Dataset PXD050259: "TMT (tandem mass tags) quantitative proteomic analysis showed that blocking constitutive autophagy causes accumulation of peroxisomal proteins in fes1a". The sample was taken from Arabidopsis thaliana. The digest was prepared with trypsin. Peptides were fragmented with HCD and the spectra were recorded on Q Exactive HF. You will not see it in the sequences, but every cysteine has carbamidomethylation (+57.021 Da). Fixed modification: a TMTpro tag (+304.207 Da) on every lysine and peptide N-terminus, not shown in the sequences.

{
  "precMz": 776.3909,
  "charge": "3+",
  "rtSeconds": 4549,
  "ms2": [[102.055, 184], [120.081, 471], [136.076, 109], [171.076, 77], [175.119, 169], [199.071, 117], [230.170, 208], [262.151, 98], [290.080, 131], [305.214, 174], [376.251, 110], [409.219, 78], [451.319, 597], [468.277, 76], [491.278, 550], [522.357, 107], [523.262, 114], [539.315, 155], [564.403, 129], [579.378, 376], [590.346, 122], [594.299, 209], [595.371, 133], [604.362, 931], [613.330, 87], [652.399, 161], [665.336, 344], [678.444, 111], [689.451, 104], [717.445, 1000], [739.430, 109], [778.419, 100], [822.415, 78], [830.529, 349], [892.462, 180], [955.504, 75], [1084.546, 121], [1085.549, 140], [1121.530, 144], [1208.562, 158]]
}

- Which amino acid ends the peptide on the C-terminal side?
  Arginine, i.e. R.

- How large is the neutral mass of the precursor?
  2326.151 Da, obtained as 3 × (m/z − 1.00728).

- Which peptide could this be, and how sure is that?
    ADLLLCESGGDNLAANFSR - 0.99

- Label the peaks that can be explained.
  102.055 immonium E; 120.081 immonium F; 175.119 y1; 262.151 y2; 290.080 internal CE; 305.214 intact tag; 376.251 b1; 409.219 y3; 491.278 b2; 523.262 y4; 594.299 y5; 604.362 b3; 665.336 y6; 689.451 a4; 717.445 b4; 778.419 y7; 830.529 b5; 892.462 y8; 1121.530 y11; 1208.562 y12

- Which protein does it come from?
  Urease accessory protein G (UREG, O64700), residues 163 to 181; it is shared, with other genes numbering 2.

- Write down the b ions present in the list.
  b1, b2, b3, b4 and b5.